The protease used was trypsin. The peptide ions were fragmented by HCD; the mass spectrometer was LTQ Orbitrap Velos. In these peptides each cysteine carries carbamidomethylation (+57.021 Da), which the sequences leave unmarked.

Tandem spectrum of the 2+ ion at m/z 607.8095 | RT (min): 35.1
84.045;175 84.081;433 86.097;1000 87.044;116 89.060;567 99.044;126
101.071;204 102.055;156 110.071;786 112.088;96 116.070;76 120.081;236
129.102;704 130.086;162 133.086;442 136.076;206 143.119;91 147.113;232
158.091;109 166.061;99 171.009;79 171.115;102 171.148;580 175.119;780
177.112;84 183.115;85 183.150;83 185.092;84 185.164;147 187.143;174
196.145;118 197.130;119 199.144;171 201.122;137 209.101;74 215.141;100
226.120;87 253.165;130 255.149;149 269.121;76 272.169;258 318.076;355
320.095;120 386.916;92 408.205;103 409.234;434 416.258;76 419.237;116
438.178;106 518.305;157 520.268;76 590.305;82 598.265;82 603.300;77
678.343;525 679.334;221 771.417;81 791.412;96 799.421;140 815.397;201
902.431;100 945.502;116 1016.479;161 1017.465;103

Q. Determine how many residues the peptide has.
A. Peptide length = 10 residues.

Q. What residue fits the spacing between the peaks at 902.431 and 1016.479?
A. Subtraction gives 114.048, which matches the residue mass of asparagine (N) (114.043).

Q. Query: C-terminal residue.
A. Arginine, symbol R.

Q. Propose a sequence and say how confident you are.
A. {"VVNSHCVFPR": "99%"}

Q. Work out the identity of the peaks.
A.
H immonium	110.071
y1	175.119
a2	171.148
y5	678.343
y2	272.169
F immonium	120.081
y6	815.397
b2	199.144
y8	1016.479
y4	518.305
y2-NH3	255.149
y3	419.237
y1-NH3	158.091
y6++	408.205
y7	902.431
R-NH3 immonium	112.088

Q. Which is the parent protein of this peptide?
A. Ras/Rap GTPase-activating protein SynGAP (Syngap1, F6SEU4), residues 554 to 563.

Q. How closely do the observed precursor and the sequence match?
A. The expected m/z is 607.8086, making the error +1.5 ppm.